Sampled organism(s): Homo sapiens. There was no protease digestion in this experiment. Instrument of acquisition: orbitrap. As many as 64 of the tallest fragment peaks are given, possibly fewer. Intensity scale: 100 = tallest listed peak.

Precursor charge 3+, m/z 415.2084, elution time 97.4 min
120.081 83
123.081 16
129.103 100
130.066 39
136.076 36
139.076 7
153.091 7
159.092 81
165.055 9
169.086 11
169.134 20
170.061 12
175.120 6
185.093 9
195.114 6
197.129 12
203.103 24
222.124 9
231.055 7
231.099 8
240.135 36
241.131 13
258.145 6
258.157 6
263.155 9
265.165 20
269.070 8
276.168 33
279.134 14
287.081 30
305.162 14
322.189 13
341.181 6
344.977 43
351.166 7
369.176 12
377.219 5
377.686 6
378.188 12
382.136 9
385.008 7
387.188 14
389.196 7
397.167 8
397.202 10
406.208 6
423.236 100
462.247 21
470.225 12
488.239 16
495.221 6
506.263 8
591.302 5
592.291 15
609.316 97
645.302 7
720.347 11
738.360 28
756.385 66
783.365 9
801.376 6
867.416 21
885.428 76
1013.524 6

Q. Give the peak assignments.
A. 120.081 (Imm-F); 159.092 (Imm-W); 203.103 (a2); 231.099 (b2); 240.135 (internal-EK-H2O); 258.145 (internal-EK); 258.157 (internal-TR); 305.162 (y4^2+); 322.189 (y2); 341.181 (b3-H2O); 369.176 (internal-EKE-H2O); 387.188 (internal-EKE); 406.208 (y3-NH3); 423.236 (y3); 470.225 (b4-H2O); 488.239 (b4); 591.302 (y4-H2O); 592.291 (y4-NH3); 609.316 (y4); 756.385 (y5); 867.416 (y6-H2O); 885.428 (y6); 1013.524 (y7)

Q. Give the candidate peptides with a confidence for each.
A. TEKEFWTRF
Confidence in the match: very strong

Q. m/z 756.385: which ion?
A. Identity of m/z 756.385: y5 - the last 5 residues (FWTRF), charge 1+.

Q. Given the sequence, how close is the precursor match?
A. Expected m/z 415.2084; deviation 0.0 ppm.